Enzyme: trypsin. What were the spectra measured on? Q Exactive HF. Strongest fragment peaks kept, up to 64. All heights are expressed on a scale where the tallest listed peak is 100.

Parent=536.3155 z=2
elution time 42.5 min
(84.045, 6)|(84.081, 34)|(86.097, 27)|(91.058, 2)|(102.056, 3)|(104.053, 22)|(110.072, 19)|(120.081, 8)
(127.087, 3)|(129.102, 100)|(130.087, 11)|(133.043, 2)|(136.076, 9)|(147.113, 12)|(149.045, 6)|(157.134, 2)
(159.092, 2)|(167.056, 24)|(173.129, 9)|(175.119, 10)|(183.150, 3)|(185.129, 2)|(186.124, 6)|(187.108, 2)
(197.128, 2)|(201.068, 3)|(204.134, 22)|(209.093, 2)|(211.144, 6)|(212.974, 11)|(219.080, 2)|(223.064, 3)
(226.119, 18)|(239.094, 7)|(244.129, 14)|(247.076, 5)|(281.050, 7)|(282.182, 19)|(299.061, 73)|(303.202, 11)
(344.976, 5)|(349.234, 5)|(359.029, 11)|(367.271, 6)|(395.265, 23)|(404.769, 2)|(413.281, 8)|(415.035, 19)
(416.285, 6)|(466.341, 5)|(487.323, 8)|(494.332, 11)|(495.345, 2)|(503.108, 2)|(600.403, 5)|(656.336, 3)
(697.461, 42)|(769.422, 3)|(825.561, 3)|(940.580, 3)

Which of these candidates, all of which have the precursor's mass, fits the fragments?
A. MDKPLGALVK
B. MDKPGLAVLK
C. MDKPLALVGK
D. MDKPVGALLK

C fits best. Matches (b and y ions) = 9 for A, 8 for B, 14 for C and 8 for D.

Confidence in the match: very strong, 99%
Peak identities: 147.113 y1 | 204.134 y2 | 303.202 y3 | 416.285 y4 | 487.323 y5 | 600.403 y6 | 697.461 y7 | 349.234 y7^2 | 825.561 y8 | 413.281 y8^2 | 940.580 y9 | 247.076 b2 | 656.336 b6 | 769.422 b7 | 129.102 y1-H2O | 130.087 y1-NH3 | 186.124 y2-H2O | 187.108 y2-NH3 | 404.769 y8-NH3^2 | 219.080 a2 | 282.182 int. PLA | 395.265 int. PLAL | 494.332 int. PLALV | 84.081 K-NH3 immonium | 86.097 L/I immonium | 104.053 M immonium